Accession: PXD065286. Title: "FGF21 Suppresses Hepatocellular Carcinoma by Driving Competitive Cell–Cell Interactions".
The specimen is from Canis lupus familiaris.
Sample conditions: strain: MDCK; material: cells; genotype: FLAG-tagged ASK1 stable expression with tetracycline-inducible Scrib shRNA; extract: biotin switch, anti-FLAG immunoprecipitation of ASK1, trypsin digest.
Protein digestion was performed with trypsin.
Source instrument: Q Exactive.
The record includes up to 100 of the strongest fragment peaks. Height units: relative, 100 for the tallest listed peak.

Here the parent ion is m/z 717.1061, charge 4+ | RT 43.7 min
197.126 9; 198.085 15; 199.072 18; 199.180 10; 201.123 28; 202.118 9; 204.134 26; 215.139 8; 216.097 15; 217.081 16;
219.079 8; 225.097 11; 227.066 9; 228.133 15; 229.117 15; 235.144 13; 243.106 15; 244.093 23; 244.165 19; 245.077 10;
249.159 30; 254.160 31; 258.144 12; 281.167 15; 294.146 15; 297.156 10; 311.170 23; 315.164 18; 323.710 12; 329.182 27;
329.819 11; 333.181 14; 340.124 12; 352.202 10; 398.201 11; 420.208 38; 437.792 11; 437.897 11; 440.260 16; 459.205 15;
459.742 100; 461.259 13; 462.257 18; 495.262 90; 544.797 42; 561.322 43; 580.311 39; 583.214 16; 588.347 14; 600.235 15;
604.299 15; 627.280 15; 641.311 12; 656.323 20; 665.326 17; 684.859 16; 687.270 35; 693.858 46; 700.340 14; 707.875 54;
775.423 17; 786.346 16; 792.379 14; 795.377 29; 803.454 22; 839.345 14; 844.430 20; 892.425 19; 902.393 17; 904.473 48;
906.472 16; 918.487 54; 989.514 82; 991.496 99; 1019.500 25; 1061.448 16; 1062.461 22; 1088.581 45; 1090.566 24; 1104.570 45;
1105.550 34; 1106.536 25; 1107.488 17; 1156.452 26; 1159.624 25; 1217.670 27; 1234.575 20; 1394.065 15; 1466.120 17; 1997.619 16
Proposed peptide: RPHAVIEDAVATSGVSTLSSTVSHDSQN [probable]
Formula: C118H193N37O46
Calculated monoisotopic mass: 2864.3900 Da
Matched intensity: 37%
Backbone bonds with an ion: 12 of 27
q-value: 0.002
From protein: mitogen-activated protein kinase kinase kinase (MAP3K5, A0A8C0M897)
Location: 1201-1228
Observed mass: 2864.395 Da
Specificity: one end was not made by the enzyme
Residues whose order the peaks leave open: R1-P2, H3-A4, I6-E7, T12-L18, S19-T21, H24-N28
Annotated peaks: {"600.235": "y5", "687.270": "y6", "786.346": "y7", "1061.448": "y10", "254.160": "b2", "462.257": "b4", "561.322": "b5", "281.167": "b5++", "803.454": "b7", "918.487": "b8", "459.742": "b8++", "989.514": "b9", "495.262": "b9++", "1088.581": "b10", "544.797": "b10++", "1159.624": "b11", "580.311": "b11++", "243.106": "y2-H2O", "244.093": "y2-NH3", "583.214": "y5-NH3", "693.858": "b14-H2O++", "340.124": "int. SHD"}